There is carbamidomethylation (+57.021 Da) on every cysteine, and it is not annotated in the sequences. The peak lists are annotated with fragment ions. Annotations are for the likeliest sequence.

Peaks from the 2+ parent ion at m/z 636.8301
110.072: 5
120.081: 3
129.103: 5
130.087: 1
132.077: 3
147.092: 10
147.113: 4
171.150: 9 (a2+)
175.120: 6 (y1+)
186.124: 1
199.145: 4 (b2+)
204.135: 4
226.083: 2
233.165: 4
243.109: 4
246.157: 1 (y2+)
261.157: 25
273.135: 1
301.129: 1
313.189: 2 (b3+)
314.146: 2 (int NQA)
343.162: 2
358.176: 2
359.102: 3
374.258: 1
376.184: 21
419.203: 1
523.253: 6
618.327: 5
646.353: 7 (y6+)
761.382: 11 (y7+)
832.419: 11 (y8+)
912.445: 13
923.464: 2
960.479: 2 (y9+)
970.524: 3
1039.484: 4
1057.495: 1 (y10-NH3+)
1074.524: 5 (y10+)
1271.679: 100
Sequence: VVNQAN[Deamidated]GTELAR
Assignment confidence: near certain, 99%
Modifications: deamidation on N6
Error: -1.0 ppm
Explained intensity: 21%
Cleavages seen: 7 of 11
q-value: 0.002
Protein's organism: Streptomyces rimosus
Order taken from the database: G7-L10

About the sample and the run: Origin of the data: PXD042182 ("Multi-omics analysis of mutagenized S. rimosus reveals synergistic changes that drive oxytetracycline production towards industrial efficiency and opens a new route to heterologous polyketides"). This one is from Streptomyces rimosus subsp. rimosus. Glass-bead lysis in ammonium bicarbonate, trifluoroethanol, DTT/iodoacetamide, trypsin digestion, SepPak cleanup; nanoLC C18 67 min gradient on Q Exactive Plus, data-dependent top 10 HCD; MaxQuant label-free quantification. Experimental condition: material: cells. The digesting enzyme was trypsin. Fragment peaks have been charge-reduced to 1+ wherever their charge could be determined.